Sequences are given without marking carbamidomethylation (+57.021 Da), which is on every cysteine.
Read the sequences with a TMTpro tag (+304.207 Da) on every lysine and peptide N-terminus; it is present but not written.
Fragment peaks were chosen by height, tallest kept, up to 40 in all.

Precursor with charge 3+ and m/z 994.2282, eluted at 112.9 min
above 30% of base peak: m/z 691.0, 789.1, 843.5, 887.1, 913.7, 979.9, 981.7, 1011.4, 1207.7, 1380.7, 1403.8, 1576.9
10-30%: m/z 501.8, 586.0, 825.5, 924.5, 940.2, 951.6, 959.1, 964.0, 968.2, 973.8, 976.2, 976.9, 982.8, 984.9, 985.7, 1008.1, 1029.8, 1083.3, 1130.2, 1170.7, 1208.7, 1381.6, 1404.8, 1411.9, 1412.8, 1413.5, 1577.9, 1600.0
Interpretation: AAPTPTPAPVPVPVPLPAPAPAPHGEAR isolated at M+1
Estimated confidence: weak, 40%
Observed mass: 2979.663 Da (M+1 peak)
Annotation:
y18++	887.1
y16++	789.1
b10+	1207.7
b6+	843.5
b8+	1011.4
b12+ or b27++	1403.8
y14+	1380.7
y14++	691.0
y16+	1576.9
y20-H2O++	976.2
y12+	1170.7
y14+ isotope	1381.6
y16+ isotope	1577.9
y20++	984.9
b10+ isotope	1208.7
y10++	501.8
y12++ or y18-H2O+++	586.0
b14+	1600.0
b6-H2O+	825.5

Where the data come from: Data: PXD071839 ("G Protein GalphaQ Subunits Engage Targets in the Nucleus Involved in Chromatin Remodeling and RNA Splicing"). The sample originates from Homo sapiens. Conditions of this sample: strain: HEK293A; material: cells; extract: streptavidin pulldown of biotinylated proteins; multiplexed conditions: Galphaq(Q209L)-TurboID, Galphaq(wild type)-TurboID, TurboID-CaaX control. The proteins underwent trypsin digestion. MS2 spectra: CID, acquired on Orbitrap Fusion. Low-resolution MS/MS; allow 0.5 m/z on fragment masses.